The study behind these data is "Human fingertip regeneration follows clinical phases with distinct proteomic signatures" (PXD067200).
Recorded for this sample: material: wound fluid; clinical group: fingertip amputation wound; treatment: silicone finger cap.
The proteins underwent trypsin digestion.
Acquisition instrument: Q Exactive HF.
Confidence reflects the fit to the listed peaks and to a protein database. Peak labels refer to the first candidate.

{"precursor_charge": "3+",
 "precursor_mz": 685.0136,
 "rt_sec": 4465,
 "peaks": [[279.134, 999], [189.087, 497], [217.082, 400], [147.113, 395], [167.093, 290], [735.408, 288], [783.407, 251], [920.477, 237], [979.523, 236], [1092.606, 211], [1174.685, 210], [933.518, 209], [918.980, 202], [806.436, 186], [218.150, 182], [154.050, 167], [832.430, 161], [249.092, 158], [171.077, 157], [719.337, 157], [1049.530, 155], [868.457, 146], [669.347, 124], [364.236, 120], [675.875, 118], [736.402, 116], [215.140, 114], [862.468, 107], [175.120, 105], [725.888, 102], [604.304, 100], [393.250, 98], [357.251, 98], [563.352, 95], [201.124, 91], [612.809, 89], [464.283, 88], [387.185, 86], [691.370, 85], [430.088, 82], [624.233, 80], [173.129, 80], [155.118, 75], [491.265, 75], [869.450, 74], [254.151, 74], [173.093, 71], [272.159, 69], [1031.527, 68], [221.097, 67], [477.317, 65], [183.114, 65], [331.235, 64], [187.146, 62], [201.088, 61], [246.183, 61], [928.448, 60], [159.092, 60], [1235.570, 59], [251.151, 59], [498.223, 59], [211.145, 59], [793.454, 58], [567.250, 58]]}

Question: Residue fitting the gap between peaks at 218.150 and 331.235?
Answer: Gap of 113.085 observed, consistent with residue mass 113.084 for leucine or isoleucine (L/I).

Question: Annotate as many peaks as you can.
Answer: 147.113 is y1, 218.150 is y2, 331.235 is y3, 491.265 is y4, 612.809 is y10^2+, 669.347 is y11^2+, 725.888 is y12^2+, 783.407 is y13^2+, 868.457 is y14^2+, 918.980 is y15^2+, 217.082 is b2, 201.124 is y2-NH3, 189.087 is a2, 387.185 is internal TK(+42.01)D

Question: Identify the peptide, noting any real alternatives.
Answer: SETK(+42.01)DLLFRDDTVC(+57.02)LAK
Probability: 0.90
Alternative assignments: nothing close

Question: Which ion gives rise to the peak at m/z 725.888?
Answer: m/z 725.888, ion y12^2+, the last 12 residues (LLFRDDTVCLAK), charge 2+.

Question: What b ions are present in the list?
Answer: b2.

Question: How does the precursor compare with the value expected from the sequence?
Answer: The calculated m/z equals 685.0139; accordingly, the error equals -0.4 ppm.

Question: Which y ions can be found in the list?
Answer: y1, y2, y3, y4, y10, y11, y12, y13, y14 and y15.